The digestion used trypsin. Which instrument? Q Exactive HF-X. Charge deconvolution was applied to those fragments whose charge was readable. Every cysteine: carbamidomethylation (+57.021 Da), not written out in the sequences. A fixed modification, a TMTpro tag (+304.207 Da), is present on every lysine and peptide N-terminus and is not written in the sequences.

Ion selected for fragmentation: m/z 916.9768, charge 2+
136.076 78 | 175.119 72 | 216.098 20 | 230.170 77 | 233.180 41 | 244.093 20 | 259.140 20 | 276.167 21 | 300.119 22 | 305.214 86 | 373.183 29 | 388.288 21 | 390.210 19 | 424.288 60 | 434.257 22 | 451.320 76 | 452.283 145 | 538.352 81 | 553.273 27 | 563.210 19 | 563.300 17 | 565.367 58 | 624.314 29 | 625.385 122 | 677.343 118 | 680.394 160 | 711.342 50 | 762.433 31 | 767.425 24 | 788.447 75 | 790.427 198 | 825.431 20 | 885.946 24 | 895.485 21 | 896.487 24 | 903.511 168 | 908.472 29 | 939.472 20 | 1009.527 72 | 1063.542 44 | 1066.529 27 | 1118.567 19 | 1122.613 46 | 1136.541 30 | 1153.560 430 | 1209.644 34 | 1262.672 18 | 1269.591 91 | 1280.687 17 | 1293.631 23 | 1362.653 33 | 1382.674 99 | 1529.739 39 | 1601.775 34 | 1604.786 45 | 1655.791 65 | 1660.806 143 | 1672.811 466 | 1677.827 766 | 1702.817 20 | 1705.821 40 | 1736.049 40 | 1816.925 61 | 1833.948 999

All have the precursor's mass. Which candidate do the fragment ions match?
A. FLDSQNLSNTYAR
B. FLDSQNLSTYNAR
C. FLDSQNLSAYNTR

Choose C, FLDSQNLSAYNTR. In terms of matched b and y ions, the counts are 13 for A, 13 for B and 17 for C.

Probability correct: 99%
Annotated peaks: 1153.56 (y10) | 680.39 (b3) | 452.28 (b1) | 305.21 (cleaved tag) | 136.08 (imm(Y)) | 175.12 (y1) | 1009.53 (b6) | 424.29 (a1) | 565.37 (b2) | 711.34 (y6) | 1122.61 (b7) | 1209.64 (b8) | 1136.54 (y10-NH3) | 624.31 (y5) | 908.47 (prec-NH3²⁺) | 373.18 (y3-NH3) | 1066.53 (y9) | 553.27 (y4) | 767.43 (b4) | 276.17 (y2) | 895.49 (b5) | 259.14 (y2-NH3) | 390.21 (y3) | 1262.67 (b9-H2O) | 1280.69 (b9)